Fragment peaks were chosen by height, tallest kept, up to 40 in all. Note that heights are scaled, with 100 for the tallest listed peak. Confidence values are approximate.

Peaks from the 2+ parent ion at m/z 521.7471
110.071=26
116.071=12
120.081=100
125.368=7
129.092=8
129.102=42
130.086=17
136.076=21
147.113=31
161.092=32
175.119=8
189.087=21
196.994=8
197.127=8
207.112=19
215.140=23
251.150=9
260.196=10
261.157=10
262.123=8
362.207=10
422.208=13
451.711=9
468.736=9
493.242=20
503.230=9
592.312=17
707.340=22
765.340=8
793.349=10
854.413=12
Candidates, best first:
#1 TSFDVMNTK, probability 99%
Modifications: none | Chemical formula: C44H71N11O16S | Bond coverage: 6 of 8 | Order taken from the database: T1-S2, N7-T8
Annotation: 120.08 (Imm-F), 129.10 (y1-18), 161.09 (a2), 147.11 (y1), 707.34 (y6), 189.09 (b2), 493.24 (y4), 592.31 (y5), 130.09 (y1-17), 854.41 (y7), 362.21 (y3)

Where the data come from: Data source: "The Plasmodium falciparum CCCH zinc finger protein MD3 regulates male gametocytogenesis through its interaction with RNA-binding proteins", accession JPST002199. Digest: trypsin. Dissociation method: HCD.